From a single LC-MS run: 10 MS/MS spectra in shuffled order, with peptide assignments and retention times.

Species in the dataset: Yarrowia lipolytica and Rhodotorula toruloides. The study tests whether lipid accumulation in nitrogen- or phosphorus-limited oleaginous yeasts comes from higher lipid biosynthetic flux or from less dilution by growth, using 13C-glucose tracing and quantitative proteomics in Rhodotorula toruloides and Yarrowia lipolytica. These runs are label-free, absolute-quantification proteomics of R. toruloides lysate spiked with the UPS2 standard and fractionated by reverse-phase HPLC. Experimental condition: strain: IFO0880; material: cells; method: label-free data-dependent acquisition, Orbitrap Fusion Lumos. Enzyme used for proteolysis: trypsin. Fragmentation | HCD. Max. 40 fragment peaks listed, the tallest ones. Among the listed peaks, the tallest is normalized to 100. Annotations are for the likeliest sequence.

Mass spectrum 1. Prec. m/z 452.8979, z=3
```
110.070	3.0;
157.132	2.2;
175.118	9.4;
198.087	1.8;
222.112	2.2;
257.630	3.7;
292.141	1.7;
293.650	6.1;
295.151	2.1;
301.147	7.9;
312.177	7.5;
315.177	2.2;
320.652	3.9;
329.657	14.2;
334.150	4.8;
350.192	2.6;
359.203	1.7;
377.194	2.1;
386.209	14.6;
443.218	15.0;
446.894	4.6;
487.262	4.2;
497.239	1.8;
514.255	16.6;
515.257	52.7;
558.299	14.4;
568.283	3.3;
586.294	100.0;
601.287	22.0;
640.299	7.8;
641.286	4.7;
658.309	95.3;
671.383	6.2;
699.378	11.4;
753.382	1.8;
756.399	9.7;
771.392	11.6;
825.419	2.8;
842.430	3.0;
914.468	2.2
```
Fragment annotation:
y1	175.118
y2	312.177
y3	443.218
y3^2	222.112
y4	514.255
y4^2	257.630
y5	601.287
y5^2	301.147
y6	658.309
y6^2	329.657
y7	771.392
y8	842.430
b3	315.177
b4	386.209
b5	515.257
b6	586.294
b6^2	293.650
b7	699.378
b7^2	350.192
b8	756.399
b10	914.468
y2-NH3	295.151
y5-H2O^2	292.141
y6-H2O	640.299
y6-NH3	641.286
y6-H2O^2	320.652
y7-H2O	753.382
y7-H2O^2	377.194
b6-H2O	568.283
b9-H2O	825.419
a5	487.262
a6	558.299
a7	671.383
precursor-H2O^3	446.894
Imm-H	110.070
Best hit: RSAAEALGSAMHR (prob. 0.99)
RT (min): 29.5

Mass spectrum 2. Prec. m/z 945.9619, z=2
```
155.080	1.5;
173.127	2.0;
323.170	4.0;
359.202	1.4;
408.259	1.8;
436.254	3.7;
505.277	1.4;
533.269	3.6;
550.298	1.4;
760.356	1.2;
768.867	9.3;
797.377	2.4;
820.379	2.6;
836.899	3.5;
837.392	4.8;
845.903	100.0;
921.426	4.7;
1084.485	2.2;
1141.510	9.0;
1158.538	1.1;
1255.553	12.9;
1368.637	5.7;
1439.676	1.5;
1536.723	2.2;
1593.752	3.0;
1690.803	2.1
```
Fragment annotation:
y3	359.202
y5	533.269
y8	820.379
y9	921.426
y10	1084.485
y11	1141.510
y12	1255.553
y13	1368.637
y14	1439.676
y15	1536.723
y15^2	768.867
y16	1593.752
y16^2	797.377
y17	1690.803
y17^2	845.903
y15-NH3^2	760.356
y17-H2O^2	836.899
y17-NH3^2	837.392
b6-H2O	505.277
a2	173.127
internal-PG	155.080
internal-PGPA	323.170
internal-PGPAL	436.254
internal-PGPALN	550.298
Best hit: SLPGPALNGYTSAESSPSR (prob. 0.99)
RT (min): 51.3

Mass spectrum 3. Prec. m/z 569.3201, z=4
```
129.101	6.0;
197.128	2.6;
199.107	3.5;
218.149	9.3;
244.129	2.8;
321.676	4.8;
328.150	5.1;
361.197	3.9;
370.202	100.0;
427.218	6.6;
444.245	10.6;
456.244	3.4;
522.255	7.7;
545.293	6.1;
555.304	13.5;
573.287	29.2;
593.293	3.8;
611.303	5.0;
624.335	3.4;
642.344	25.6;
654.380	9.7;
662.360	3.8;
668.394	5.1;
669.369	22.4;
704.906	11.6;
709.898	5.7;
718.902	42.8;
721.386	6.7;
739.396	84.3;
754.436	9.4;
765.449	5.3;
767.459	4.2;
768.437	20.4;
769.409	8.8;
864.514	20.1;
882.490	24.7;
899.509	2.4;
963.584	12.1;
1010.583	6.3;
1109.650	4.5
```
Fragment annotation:
y2	218.149
y4	444.245
y5	545.293
y6	642.344
y6^2	321.676
y7	739.396
y7^2	370.202
b2	244.129
b5	573.287
b7	769.409
b8	882.490
b9	1010.583
b12^2	669.369
b13^2	718.902
b14^2	768.437
y1-H2O	129.101
y4-NH3	427.218
y6-H2O	624.335
y7-H2O	721.386
y7-H2O^2	361.197
b13-H2O^2	709.898
internal-PV	197.128
internal-PT	199.107
internal-PTE	328.150
internal-KPTE	456.244
internal-PPTPE	522.255
internal-PPTPEA	593.293
Best hit: KDESLPVIKPTEVVPPTPEAK (prob. 0.99)
RT (min): 59.0

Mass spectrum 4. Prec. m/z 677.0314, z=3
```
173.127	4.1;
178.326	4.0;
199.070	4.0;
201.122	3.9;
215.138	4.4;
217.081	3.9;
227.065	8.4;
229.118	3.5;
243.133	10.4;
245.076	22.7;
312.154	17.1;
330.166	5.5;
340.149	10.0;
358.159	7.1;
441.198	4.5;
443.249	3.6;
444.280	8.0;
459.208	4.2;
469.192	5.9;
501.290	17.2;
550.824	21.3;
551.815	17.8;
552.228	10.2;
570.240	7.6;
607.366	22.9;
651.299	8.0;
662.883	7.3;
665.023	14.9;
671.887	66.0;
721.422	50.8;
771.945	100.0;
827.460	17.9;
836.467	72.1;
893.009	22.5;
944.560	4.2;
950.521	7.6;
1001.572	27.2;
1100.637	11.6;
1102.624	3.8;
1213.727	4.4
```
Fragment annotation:
y4	444.280
y9	944.560
y10	1001.572
y10^2	501.290
y11	1100.637
y11^2	550.824
y12	1213.727
y12^2	607.366
y13^2	671.887
y14^2	721.422
y15^2	771.945
y16^2	836.467
y17^2	893.009
y18^2	950.521
b2	245.076
b3	358.159
y13-H2O^2	662.883
y16-H2O^2	827.460
b2-H2O	227.065
b3-H2O	340.149
b4-H2O	469.192
b5-H2O	570.240
a2	217.081
a3	330.166
internal-TV-CO	173.127
internal-TV	201.122
internal-IE-CO	215.138
internal-DI	229.118
internal-IE	243.133
internal-IETV	443.249
internal-DIET	459.208
Best hit: EDIETVELVGGSTRVPSLK (prob. 0.99)
RT (min): 65.1

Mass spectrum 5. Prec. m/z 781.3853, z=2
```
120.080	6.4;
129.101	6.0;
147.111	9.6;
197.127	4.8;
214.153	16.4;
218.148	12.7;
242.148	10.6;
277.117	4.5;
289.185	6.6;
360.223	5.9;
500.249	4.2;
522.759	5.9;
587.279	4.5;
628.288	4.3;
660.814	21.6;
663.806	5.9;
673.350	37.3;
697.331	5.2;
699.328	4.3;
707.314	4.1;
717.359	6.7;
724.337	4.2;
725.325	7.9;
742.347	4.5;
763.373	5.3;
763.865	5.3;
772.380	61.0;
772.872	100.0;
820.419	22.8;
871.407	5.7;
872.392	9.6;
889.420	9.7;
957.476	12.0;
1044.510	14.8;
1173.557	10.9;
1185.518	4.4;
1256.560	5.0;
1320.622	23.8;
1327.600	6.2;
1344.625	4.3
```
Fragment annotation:
y1	147.111
y2	218.148
y3	289.185
y4	360.223
y7	673.350
y8	820.419
y9	957.476
y10	1044.510
y10^2	522.759
y11	1173.557
y11^2	587.279
y12	1320.622
y12^2	660.814
y13^2	717.359
b2	242.148
b6	742.347
b7	889.420
b12	1344.625
y1-H2O	129.101
b4-H2O	500.249
b6-H2O	724.337
b6-NH3	725.325
b7-H2O	871.407
b7-NH3	872.392
b10-NH3	1185.518
b11-NH3	1256.560
b11-H2O^2	628.288
b12-NH3	1327.600
b12-H2O^2	663.806
b13-H2O^2	699.328
a2	214.153
precursor-H2O^2	772.380
precursor-NH3^2	772.872
internal-FE	277.117
Imm-F	120.080
Best hit: QIFESHFPSEAAAK (prob. 0.99)
RT (min): 45.8

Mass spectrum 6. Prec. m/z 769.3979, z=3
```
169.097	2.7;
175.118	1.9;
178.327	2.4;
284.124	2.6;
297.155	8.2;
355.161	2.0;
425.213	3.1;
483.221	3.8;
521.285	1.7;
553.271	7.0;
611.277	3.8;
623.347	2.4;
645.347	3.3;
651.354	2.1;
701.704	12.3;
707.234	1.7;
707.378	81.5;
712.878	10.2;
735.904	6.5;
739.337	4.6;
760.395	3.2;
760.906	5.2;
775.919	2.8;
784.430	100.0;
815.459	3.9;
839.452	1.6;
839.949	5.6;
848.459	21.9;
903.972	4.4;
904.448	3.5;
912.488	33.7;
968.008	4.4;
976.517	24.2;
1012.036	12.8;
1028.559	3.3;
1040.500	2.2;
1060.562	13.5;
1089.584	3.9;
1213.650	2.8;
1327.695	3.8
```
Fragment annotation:
y1	175.118
y5	521.285
y10	1089.584
y11^2	623.347
y13^2	735.904
y14^2	784.430
y15^2	848.459
y16^2	912.488
y17^2	976.517
y18^2	1012.036
y19^2	1060.562
y19^3	707.378
b3	284.124
b4	355.161
b5	483.221
b6	611.277
b7	739.337
y14-NH3^2	775.919
y15-NH3^2	839.949
y16-NH3^2	903.972
y17-NH3^2	968.008
internal-PA	169.097
internal-PAQ	297.155
internal-PAQQ	425.213
internal-PAQQQ	553.271
Best hit: ADPAQQQPPQRPMLNIFGAAR (prob. 0.99)
RT (min): 65.5

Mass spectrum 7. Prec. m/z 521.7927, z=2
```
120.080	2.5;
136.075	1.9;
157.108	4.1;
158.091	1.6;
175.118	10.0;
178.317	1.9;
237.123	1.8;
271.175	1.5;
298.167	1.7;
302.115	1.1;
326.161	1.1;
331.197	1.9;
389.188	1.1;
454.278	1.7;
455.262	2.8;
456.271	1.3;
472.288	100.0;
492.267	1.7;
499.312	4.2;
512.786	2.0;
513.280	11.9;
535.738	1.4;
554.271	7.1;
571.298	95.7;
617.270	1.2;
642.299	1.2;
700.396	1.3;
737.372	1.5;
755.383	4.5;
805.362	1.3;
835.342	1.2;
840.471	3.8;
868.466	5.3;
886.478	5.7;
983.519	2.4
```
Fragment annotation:
y1	175.118
y4	472.288
y6	700.396
y7	886.478
b3	456.271
b4	571.298
b6	755.383
b7	868.466
y1-H2O	157.108
y1-NH3	158.091
y2-NH3	271.175
y4-H2O	454.278
y4-NH3	455.262
b2-NH3	326.161
b4-NH3	554.271
b6-H2O	737.372
a7	840.471
precursor-H2O^2	512.786
precursor-NH3^2	513.280
Best hit: RWIDPSLR (prob. 0.99)
RT (min): 41.9

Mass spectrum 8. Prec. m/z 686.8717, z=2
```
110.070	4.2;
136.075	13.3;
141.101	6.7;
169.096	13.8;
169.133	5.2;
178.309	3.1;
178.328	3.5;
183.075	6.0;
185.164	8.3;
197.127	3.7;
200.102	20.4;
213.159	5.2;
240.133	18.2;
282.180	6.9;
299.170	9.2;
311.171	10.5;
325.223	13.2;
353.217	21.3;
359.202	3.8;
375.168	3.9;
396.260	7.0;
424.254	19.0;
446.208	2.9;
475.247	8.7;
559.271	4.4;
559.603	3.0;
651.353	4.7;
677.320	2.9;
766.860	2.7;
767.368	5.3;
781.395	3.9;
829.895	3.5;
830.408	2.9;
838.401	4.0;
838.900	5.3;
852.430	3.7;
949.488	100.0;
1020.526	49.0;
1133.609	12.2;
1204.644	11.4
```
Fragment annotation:
y3	359.202
y6	781.395
y7	852.430
y8	949.488
y8^2	475.247
y9	1020.526
y10	1133.609
y11	1204.644
y12^2	651.353
b2	169.096
b3	240.133
b4	353.217
b5	424.254
a2	141.101
a4	325.223
a5	396.260
internal-PAI	282.180
Best hit: APAIAPAFFQPSR (prob. 0.99)
RT (min): 67.9

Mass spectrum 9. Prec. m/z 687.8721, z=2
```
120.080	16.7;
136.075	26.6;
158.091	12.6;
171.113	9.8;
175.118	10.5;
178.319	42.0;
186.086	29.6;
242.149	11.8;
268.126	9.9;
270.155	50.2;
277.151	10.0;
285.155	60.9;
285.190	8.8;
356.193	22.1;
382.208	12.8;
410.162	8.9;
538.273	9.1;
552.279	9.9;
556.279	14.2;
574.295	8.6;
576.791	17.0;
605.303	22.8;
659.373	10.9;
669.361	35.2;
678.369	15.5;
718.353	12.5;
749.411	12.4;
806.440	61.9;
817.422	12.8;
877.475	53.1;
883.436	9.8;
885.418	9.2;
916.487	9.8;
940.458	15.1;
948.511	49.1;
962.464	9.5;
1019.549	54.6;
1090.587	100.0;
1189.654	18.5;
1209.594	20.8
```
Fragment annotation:
y7	749.411
y8	806.440
y9	877.475
y10	948.511
y11	1019.549
y12	1090.587
y13	1189.654
b2	186.086
b3	285.155
b4	356.193
b3-NH3	268.126
b7-NH3	552.279
a2	158.091
internal-AV	171.113
internal-AVA	242.149
Imm-F	120.080
Best hit: NAVAAAAGAVFDAVK (prob. 0.99)
RT (min): 77.1

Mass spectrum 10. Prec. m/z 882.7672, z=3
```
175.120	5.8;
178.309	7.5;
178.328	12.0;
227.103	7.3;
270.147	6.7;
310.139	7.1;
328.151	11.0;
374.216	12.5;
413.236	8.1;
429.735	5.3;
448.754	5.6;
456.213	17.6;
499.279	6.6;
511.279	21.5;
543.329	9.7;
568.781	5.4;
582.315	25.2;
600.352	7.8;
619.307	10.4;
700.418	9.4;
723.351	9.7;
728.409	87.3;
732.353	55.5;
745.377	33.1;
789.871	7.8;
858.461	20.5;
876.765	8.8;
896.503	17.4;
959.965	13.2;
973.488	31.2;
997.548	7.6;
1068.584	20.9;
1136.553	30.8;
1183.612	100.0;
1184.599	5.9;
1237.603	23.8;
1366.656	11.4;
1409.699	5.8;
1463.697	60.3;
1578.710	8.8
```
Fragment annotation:
y1	175.120
y3	374.216
y4	511.279
y5	582.315
y6	745.377
y7	858.461
y7^2	429.735
y8	973.488
y9	1136.553
y9^2	568.781
y10	1237.603
y10^2	619.307
y11	1366.656
y12	1463.697
y12^2	732.353
y13	1578.710
y13^2	789.871
y17^2	959.965
b5	543.329
b6	600.352
b7	728.409
b8^2	413.236
b9	896.503
b9^2	448.754
b10	997.548
b10^2	499.279
b11	1068.584
b12	1183.612
b14	1409.699
y12-H2O^2	723.351
a7	700.418
precursor-H2O^3	876.765
internal-PE	227.103
internal-PAT	270.147
internal-PET-H2O	310.139
internal-PET	328.151
internal-PATAD	456.213
Best hit: RSVSLGQPATADPETYDLYAHAQR (prob. 0.99)
RT (min): 50.5